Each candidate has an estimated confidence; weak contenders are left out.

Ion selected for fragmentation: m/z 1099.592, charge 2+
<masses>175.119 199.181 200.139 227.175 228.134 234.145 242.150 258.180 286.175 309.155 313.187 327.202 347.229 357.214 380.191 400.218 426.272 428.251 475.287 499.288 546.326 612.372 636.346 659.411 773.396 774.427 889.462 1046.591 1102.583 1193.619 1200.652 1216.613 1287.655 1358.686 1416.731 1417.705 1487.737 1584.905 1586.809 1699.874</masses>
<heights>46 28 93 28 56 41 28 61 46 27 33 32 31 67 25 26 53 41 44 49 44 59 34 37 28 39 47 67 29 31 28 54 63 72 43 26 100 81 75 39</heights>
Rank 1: K[+58.0055]VAAALVEAANNVDDLAGALSK (confidence 0.65) or [+58.0055]-KVAAALVEAANNVDDLAGALSK (confidence 0.10)
The fragments leave the site open.
Ion assignments, taking the likeliest candidate: 234.15: y2, 242.15: internal-VAA, 258.18: a2, 286.18: b2, 313.19: internal-VAAA, 327.20: internal-AAAL, 347.23: y3, 357.21: b3, 428.25: b4, 475.29: y5, 499.29: b5, 546.33: y6, 612.37: b6, 659.41: y7, 889.46: y9, 1102.58: y11, 1193.62: b12-NH3, 1216.61: y12, 1287.66: y13, 1358.69: y14, 1487.74: y15, 1586.81: y16, 1699.87: y17

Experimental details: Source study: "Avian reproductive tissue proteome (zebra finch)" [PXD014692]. Sampled organism(s): Taeniopygia guttata. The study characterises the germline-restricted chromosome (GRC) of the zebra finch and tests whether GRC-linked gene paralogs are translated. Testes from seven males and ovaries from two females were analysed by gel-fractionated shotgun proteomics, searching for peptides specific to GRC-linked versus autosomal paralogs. Experimental condition: run type: fraction series; extract: RIPA buffer protein extract, SDS-PAGE in-gel tryptic digest. The peptides result from digestion with trypsin. Run on Q Exactive, fragmented with HCD.